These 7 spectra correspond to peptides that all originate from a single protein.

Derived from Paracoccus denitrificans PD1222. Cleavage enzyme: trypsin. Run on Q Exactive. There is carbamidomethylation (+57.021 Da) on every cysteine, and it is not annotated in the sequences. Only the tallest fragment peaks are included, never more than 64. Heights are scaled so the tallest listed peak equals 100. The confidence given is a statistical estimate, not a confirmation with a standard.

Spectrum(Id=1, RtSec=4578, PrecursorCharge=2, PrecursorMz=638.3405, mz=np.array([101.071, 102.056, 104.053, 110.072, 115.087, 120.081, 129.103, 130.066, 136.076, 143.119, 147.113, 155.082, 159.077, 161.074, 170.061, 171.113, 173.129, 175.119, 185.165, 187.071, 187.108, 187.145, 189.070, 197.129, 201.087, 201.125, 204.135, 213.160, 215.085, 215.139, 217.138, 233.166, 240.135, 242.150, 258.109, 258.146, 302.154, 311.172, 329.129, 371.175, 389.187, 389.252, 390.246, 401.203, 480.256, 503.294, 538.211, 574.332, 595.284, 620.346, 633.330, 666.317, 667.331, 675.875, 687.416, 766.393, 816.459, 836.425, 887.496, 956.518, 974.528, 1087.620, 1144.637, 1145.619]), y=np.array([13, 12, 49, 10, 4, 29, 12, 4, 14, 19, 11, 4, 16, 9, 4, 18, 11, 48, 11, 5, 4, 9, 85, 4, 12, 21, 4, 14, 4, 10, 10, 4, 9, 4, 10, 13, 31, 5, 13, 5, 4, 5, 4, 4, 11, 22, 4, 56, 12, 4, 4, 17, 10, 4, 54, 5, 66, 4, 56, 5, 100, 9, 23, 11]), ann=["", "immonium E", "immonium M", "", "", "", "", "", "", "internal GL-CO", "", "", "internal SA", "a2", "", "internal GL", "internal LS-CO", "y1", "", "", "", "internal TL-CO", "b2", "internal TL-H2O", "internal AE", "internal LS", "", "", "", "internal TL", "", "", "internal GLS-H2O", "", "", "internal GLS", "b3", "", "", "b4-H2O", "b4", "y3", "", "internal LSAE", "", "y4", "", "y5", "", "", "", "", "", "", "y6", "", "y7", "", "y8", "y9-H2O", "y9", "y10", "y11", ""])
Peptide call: MGLSAELANTLR, 99%

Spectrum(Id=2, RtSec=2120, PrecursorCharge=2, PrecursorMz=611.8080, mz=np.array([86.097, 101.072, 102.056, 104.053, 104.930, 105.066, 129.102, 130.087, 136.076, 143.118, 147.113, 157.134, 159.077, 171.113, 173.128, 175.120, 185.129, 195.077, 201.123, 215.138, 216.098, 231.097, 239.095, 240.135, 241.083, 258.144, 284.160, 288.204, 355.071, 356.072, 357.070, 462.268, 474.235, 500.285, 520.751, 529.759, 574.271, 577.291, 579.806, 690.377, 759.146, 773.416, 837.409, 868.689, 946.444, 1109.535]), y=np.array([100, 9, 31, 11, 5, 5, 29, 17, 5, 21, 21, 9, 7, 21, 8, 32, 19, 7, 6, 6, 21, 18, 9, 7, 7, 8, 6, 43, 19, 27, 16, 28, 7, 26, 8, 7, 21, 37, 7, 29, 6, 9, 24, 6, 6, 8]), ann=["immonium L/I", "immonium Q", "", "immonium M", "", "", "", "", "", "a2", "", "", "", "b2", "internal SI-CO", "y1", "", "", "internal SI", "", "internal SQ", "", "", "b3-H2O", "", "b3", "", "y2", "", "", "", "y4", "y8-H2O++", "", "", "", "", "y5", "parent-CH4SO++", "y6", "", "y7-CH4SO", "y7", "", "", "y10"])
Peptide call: LGSQM[+15.9949]IDSSIR, 99%

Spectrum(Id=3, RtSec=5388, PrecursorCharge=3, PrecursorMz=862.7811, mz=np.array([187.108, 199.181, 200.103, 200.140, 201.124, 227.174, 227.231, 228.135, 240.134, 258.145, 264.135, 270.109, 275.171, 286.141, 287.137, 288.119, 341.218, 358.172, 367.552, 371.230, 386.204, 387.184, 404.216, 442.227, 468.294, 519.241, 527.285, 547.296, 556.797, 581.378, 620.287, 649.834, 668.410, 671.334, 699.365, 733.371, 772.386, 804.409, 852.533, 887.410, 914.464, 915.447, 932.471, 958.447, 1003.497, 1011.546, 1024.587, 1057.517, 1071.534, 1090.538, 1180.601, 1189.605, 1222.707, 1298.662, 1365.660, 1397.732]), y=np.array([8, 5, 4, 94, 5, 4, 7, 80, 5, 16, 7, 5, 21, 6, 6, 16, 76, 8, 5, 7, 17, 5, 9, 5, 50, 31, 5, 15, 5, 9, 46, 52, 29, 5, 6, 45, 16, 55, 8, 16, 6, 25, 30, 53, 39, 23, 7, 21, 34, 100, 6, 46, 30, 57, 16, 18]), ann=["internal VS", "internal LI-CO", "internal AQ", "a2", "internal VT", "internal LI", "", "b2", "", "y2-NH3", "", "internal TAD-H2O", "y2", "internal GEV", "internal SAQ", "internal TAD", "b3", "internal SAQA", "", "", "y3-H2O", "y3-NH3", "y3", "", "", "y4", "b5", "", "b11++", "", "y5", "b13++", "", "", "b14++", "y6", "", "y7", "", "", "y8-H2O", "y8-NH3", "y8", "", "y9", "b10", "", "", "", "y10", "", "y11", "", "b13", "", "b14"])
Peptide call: NLIADAKGEVTADVVSAQALTDEQK, 99%
Another precursor seems to contribute: AVLSPDGPATEGAQAPTTAALSLPPVR, 3+, precursor 863.13. Ions: b4 371.230, y4 468.294, y5 581.378, y6 668.410, y8 852.533, b15 1365.660

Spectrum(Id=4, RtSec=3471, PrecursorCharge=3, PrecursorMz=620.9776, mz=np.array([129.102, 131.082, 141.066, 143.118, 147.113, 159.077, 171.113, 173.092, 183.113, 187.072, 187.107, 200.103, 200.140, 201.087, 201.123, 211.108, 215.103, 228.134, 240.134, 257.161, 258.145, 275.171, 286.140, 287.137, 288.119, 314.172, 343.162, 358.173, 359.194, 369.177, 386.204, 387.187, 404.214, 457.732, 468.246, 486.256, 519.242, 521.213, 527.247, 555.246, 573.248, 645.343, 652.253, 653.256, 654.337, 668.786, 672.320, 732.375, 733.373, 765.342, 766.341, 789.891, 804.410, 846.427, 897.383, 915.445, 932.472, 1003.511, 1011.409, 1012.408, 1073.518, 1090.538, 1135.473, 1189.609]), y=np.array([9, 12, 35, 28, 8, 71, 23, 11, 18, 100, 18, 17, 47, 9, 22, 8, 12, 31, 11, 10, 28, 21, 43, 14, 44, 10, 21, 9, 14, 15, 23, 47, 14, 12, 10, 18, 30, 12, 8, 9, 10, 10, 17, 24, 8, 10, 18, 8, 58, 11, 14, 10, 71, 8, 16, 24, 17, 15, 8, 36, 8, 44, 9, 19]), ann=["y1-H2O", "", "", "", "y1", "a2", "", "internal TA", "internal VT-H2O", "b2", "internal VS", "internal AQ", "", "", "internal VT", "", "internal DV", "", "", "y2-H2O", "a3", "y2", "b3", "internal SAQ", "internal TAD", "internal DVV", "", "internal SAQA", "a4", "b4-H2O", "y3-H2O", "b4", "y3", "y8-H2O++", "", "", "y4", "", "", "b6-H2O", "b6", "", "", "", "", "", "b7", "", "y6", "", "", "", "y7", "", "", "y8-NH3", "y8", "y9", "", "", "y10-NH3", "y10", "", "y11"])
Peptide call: GEVTADVVSAQALTDEQK, 99%
Another precursor seems to contribute: NLDMIMGCER, 2+, precursor 619.77. Ions: b2 228.134, b3 343.162, y4 521.213, y5 652.253, y6 765.342, y8 1011.409

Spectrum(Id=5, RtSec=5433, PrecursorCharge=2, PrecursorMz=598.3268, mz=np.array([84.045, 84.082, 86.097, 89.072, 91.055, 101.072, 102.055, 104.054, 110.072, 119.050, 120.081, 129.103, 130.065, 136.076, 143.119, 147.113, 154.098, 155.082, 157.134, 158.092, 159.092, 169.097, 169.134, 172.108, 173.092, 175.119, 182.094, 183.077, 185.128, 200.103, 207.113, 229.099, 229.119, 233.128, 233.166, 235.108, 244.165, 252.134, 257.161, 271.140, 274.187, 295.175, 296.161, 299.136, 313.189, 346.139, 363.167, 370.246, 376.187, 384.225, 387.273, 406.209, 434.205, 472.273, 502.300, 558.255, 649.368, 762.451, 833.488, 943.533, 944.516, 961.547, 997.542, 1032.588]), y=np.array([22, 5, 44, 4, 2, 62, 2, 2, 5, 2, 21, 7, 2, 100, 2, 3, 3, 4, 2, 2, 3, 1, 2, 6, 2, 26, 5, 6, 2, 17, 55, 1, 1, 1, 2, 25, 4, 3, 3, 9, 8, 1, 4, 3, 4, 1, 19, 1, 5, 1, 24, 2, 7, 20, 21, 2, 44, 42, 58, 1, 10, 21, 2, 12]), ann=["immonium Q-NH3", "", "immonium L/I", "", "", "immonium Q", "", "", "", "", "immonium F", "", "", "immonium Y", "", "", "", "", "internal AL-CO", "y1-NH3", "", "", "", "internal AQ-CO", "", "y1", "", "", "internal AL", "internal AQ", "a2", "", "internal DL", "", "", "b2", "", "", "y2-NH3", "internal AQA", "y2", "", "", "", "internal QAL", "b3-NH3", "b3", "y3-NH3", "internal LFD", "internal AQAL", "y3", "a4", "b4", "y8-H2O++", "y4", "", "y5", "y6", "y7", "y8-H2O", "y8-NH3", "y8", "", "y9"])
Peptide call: YAQALFDLVR, 99%

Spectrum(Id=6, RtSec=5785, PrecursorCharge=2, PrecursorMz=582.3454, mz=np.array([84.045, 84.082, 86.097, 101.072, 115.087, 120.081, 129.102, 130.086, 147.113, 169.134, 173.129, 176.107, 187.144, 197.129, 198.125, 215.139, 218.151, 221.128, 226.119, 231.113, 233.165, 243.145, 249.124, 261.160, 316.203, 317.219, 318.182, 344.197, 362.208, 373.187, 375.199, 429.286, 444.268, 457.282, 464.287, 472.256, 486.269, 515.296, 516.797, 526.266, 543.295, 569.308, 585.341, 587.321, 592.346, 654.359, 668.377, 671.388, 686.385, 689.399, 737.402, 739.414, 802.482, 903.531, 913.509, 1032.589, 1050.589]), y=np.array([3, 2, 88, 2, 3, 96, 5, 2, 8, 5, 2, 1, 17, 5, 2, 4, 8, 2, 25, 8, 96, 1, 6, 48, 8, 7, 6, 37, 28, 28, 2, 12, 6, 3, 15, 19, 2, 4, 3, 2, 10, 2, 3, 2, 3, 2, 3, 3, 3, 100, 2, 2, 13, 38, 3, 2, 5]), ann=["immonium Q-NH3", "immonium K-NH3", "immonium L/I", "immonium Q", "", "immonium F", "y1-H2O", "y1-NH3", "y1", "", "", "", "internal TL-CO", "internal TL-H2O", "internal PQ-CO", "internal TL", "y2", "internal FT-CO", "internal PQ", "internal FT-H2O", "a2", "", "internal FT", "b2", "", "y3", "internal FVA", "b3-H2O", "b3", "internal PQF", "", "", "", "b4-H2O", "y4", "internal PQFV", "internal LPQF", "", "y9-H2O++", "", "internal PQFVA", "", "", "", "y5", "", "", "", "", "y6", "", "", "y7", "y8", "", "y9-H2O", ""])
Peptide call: LFTLPQFVAK, 99%

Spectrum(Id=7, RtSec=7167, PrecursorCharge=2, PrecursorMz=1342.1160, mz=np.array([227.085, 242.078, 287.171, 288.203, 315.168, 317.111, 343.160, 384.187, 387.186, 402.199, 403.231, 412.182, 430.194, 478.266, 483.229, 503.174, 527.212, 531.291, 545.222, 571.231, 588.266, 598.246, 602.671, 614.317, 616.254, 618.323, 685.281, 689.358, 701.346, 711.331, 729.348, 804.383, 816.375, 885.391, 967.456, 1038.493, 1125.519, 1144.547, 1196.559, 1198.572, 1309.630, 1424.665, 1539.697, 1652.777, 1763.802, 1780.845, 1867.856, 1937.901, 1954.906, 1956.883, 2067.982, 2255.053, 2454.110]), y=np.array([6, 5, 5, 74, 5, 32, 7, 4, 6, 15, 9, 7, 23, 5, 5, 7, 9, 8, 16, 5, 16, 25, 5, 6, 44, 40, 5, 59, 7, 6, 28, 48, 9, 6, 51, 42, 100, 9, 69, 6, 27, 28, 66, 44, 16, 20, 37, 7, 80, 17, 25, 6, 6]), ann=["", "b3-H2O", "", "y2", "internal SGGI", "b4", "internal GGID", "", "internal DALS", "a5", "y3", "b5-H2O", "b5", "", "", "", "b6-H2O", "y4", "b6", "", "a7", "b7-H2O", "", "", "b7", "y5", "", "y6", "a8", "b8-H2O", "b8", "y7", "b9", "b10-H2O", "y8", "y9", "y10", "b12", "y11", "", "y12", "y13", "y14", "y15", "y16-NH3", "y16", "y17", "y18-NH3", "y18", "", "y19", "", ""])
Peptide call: DSGGIDALSSQIDDLASAYDASQDLR, 99%

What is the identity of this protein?
ATP synthase subunit delta (atpH, A1B8N7).

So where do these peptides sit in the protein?
YAQALFDLVR (17-26), DSGGIDALSSQIDDLASAYDASQDLR (27-52), MGLSAELANTLR (76-87), LFTLPQFVAK (95-104), NLIADAKGEVTADVVSAQALTDEQK (107-131), GEVTADVVSAQALTDEQK (114-131), LGSQMIDSSIR (164-174).

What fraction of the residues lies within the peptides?
A total of 94 of 188 residues (50%).